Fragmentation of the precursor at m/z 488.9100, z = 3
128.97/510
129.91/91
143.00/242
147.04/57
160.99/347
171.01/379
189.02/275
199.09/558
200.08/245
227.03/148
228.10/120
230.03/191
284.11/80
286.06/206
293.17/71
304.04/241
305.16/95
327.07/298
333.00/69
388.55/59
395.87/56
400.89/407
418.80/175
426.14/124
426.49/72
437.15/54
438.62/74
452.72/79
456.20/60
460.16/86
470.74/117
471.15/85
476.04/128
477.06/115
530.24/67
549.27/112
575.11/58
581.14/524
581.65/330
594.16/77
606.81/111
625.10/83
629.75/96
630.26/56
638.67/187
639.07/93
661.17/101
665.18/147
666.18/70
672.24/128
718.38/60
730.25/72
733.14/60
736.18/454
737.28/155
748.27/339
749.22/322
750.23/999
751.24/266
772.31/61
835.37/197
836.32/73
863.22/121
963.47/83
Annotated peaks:
- 128.97: y1-H2O
- 147.04: y1
- 160.99: a2
- 171.01: b2-H2O
- 189.02: b2
- 284.11: y2
- 286.06: b3-H2O
- 304.04: b3
- 333.00: y5++
- 400.89: b8++
- 426.14: y11+++
- 581.14: y10++
- 594.16: y4
- 629.75: y11-H2O++
- 630.26: b6
- 638.67: y11++
- 665.18: y5
- 666.18: y5 isotope
- 736.18: y6
- 737.28: y6 isotope
- 835.37: y7
- 836.32: y7 isotope
- 963.47: y8
Possible identities:
1. STDPTKVAAYM(+15.99)HK - confident
Modifications: oxidation on M11
Error: +0.2 ppm
Cleavages seen: 9 of 12
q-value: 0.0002
Protein: ABC-type transporter, periplasmic component: HAAT family (livK1, Q0K8G3)

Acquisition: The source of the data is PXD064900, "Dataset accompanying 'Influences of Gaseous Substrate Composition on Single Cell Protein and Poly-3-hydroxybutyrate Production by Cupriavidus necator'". Derived from Cupriavidus necator H16. The peptides come from proteins digested with trypsin. Acquired on Orbitrap Fusion Lumos. MS2 resolution: low (0.5 m/z tolerance).